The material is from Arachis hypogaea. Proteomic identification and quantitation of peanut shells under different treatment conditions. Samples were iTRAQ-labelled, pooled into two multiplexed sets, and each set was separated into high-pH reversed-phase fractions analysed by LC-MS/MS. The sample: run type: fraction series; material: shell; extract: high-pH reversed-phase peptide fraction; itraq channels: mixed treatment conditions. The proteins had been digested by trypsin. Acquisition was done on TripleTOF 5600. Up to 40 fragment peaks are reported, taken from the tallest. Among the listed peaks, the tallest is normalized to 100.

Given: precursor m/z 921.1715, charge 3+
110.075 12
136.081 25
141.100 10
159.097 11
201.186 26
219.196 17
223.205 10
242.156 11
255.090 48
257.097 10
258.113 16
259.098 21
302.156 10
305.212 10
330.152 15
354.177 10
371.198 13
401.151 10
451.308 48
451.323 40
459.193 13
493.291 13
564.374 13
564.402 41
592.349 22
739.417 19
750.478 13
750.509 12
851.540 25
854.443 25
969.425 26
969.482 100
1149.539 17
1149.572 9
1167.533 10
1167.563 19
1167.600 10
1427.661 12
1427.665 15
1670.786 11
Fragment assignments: 451.323 y1 +K(itraq8); 564.402 y2 +I; 750.509 y4 +SV; 851.540 y5 +T; 493.291 b2 +(itraq8)-TS; 592.349 b3 +V; 739.417 b4 +F; 854.443 b5 +D; 969.482 b6 +D; 1167.600 b8 +PT; 1427.665 b10 +ME; 1149.572 b8-H2O; 564.374 a3; 459.193 PTME internal; 305.212 whole tag
Top candidate: (itraq8)-TSVFDDPTMEIQELTSVIK(itraq8)
Confidence: confident
Also possible: none found
PTMs: an iTRAQ 8-plex tag on the N-terminus and an iTRAQ 8-plex tag on K19 | Theoretical neutral mass: 2760.4717 Da | Precursor mass error: +7.6 ppm | Cleavages seen: 11 of 18 | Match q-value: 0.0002 | Order not fixed by the main ion series: T1-S2, P7-T8, M9-E10, I11-L14, S16-V17